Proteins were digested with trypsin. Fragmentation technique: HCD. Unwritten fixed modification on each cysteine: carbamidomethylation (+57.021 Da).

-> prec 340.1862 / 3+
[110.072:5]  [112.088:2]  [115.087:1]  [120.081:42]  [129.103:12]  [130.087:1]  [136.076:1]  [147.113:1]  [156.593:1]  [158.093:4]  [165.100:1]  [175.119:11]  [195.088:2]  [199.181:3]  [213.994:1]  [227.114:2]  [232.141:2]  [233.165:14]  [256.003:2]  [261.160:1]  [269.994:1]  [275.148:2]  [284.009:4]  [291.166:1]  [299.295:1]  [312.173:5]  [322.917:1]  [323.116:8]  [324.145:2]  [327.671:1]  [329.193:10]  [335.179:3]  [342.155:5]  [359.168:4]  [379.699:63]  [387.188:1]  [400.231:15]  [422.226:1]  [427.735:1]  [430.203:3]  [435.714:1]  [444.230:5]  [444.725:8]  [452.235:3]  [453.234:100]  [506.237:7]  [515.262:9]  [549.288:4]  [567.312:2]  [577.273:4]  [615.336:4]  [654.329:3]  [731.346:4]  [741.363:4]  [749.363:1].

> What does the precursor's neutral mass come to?
1017.537 Da, from (m/z − 1.00728) × 3.

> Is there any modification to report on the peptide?
Negative.

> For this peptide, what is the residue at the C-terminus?
R (arginine).

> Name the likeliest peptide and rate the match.
LFSRDAPGR
Reliability: very high, 99%

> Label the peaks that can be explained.
  112.09 imm(R-NH3)
  120.08 imm(F)
  158.09 y1-NH3
  165.10 y3^2
  175.12 y1
  232.14 y2
  233.17 a2
  261.16 b2
  327.67 y6-NH3^2
  329.19 y3
  359.17 SRD internal
  379.70 y7^2
  400.23 y4
  430.20 SRDA internal
  444.23 y8-H2O^2
  444.73 y8-NH3^2
  453.23 y8^2
  506.24 FSRD internal
  515.26 y5
  654.33 y6-NH3
  741.36 y7-NH3